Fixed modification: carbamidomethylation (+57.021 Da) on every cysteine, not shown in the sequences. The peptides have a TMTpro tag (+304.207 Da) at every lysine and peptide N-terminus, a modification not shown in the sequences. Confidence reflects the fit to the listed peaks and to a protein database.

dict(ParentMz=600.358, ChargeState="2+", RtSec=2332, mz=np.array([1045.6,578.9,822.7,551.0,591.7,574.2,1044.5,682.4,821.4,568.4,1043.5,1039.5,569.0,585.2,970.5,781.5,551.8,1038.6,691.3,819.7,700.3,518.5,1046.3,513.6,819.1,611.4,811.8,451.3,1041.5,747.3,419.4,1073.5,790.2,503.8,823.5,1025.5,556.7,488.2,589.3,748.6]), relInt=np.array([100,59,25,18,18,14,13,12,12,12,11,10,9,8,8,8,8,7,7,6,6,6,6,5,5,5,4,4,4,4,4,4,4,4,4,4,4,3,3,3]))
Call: NVLAEPPR (tentative, 50%)
Measured neutral mass: 1198.701 Da
Assigned peaks: 419.4 b1, 518.5 b2, 591.7 p-H2O 2+, 682.4 y6, 781.5 y7, 1025.5 b7

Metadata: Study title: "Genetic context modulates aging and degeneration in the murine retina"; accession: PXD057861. This sample is of Mus musculus origin. Enzyme: trypsin. Recorded with CID fragmentation (instrument: Orbitrap Eclipse). Fragment m/z values are accurate only to about 0.5.